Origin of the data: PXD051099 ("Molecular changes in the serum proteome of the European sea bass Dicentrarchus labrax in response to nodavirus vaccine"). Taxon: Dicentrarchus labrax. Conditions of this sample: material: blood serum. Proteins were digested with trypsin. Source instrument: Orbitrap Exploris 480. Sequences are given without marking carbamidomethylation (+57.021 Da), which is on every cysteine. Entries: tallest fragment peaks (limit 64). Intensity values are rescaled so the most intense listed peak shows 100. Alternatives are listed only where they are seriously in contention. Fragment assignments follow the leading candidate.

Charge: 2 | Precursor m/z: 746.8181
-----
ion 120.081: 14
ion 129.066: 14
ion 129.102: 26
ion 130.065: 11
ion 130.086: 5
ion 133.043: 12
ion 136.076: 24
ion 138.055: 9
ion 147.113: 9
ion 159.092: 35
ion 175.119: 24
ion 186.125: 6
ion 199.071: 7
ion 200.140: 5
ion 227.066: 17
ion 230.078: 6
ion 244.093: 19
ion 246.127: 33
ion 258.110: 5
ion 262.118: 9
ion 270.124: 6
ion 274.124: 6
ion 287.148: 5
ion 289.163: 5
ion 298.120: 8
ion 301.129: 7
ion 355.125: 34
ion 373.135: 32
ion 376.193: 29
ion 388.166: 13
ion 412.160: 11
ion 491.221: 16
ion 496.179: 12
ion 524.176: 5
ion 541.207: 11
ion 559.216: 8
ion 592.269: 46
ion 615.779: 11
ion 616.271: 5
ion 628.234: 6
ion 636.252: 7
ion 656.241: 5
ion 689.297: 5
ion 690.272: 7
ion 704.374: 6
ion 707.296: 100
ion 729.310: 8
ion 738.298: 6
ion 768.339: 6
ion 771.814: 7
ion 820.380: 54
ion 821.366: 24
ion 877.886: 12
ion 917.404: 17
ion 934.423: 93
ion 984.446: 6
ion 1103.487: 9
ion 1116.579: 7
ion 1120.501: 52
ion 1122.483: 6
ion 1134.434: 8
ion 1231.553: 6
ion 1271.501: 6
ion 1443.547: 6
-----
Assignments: 175.12 -> y1 +R, 289.16 -> y2 +N, 376.19 -> y3 +S, 491.22 -> y4 +D, 592.27 -> y5 +T, 707.30 -> y6 +D, 820.38 -> y7 +I, 934.42 -> y8 +N, 1120.50 -> y9 +W, 373.14 -> b3 +EDQ, 559.22 -> b4 +W, 690.27 -> y6-17, 917.40 -> y8-17, 615.78 -> y10-18^2, 616.27 -> y10-17^2, 227.07 -> b2-18, 355.13 -> b3-18, 541.21 -> b4-18, 244.09 -> internal DQ, 301.13 -> internal WN, 159.09 -> Imm-W
Proposed peptide: EDQWNIDTDSNR
Match probability: 99%
Modified residues: none | Monoisotopic mass: 1491.6226 Da | Precursor mass error: -0.6 ppm | Backbone bonds with an ion: 9 of 11 | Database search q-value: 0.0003 | From protein: Complement component c3b, tandem duplicate 1 (LOC127354096, A0A8C4GSL5) | Location: 1726-1737 | Organism: Dicentrarchus labrax